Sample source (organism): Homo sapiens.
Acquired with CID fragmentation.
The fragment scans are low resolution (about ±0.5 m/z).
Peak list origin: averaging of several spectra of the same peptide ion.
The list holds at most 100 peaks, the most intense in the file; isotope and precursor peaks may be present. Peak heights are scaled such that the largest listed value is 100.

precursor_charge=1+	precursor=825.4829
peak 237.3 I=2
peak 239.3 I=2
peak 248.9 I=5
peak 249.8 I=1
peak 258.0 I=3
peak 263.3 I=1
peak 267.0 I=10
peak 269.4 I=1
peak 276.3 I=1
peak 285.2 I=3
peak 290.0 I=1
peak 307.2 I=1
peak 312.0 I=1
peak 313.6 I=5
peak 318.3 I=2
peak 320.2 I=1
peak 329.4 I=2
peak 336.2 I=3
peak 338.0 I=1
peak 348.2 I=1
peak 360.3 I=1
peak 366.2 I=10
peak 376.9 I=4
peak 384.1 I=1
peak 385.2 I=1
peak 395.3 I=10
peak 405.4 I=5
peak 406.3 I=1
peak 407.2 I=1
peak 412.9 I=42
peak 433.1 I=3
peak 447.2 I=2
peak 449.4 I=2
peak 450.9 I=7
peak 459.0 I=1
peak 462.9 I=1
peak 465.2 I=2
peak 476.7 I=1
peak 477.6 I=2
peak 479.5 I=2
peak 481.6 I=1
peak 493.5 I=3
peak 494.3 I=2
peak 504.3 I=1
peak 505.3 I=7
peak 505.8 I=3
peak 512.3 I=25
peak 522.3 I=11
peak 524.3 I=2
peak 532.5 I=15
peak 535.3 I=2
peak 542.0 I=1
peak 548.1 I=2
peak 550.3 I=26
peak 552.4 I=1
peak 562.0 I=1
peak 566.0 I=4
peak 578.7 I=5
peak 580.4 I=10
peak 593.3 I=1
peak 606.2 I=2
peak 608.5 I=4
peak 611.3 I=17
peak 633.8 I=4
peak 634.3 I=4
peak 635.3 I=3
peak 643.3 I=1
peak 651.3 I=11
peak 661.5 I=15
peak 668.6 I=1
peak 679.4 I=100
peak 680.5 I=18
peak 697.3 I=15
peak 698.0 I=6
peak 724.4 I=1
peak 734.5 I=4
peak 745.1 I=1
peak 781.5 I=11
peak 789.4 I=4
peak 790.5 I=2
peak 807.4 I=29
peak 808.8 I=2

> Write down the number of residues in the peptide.
A total of 7 residues.

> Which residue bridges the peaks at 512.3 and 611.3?
Between the peaks lies a gap of 99.0, matching valine (V), for which the residue mass is 99.1.

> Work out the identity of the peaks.
512.3 y4
611.3 y5 +V
550.3 b5
679.4 b6 +E
395.3 b4-H2O
661.5 b6-H2O
522.3 a5
651.3 a6
412.9 y3 or b4
807.4 parent-H2O
680.5 b6 isotope

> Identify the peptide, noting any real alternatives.
1. TLVVHEK | confident, 99%

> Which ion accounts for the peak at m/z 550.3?
For m/z 550.3, the assignment is b5: the first 5 residues (TLVVH), charge 1+.

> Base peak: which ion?
What appears at m/z 679.4 is b6, namely the first 6 residues (TLVVHE), charge 1+.